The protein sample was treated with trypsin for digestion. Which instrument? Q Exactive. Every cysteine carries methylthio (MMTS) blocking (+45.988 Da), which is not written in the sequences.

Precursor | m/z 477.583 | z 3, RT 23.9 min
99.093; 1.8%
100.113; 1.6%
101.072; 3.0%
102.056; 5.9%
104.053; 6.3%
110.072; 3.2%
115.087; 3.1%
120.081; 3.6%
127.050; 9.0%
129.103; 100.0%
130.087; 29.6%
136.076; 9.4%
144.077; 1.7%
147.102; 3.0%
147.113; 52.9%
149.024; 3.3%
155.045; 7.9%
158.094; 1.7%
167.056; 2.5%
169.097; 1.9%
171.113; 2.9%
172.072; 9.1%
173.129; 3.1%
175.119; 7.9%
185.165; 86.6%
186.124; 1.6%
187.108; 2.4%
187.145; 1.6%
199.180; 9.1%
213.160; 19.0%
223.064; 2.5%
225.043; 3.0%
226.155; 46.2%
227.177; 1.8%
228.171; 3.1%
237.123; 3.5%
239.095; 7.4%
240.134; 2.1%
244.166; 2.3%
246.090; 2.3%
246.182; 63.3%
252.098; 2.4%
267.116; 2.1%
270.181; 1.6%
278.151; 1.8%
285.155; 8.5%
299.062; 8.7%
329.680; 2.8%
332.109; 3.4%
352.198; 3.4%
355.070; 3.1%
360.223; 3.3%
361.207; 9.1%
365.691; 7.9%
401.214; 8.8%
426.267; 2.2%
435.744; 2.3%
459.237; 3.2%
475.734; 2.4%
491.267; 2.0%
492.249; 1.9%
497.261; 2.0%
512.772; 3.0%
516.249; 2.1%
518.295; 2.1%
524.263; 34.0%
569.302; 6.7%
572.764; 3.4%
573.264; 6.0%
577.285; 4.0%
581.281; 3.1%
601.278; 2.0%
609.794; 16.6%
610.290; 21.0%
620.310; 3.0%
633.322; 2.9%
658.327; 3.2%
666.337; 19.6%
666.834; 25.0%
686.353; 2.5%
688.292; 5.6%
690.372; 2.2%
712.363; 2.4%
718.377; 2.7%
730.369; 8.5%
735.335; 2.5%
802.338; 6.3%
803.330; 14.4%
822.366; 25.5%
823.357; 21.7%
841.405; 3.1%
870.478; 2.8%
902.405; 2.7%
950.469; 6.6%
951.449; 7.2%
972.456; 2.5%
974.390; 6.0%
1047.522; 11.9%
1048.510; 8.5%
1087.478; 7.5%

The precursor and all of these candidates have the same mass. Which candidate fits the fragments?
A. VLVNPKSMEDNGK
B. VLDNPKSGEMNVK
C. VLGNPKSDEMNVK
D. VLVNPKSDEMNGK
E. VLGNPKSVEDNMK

The answer is VLGNPKSDEMNVK, option C.

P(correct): 99%
Matched peaks:
| m/z | ion |
|---|---|
| 147.113 | y1 |
| 246.182 | y2 |
| 360.223 | y3 |
| 491.267 | y4 |
| 620.310 | y5 |
| 735.335 | y6 |
| 822.366 | y7 |
| 950.469 | y8 |
| 475.734 | y8++ |
| 1047.522 | y9 |
| 524.263 | y9++ |
| 581.281 | y10++ |
| 609.794 | y11++ |
| 666.337 | y12++ |
| 213.160 | b2 |
| 270.181 | b3 |
| 129.103 | y1-H2O |
| 130.087 | y1-NH3 |
| 228.171 | y2-H2O |
| 572.764 | y10-NH3++ |
| 601.278 | y11-NH3++ |
| 185.165 | a2 |
| 144.077 | internal-GN-CO |
| 171.113 | internal-LG |
| 172.072 | internal-GN |
| 226.155 | internal-PK |
| 246.090 | internal-MN |
| 285.155 | internal-LGN |
| 332.109 | internal-SDE |
| 102.056 | immonium E |
| 104.053 | immonium M |
| 610.290 | y11++ isotope |
| 666.834 | y12++ isotope |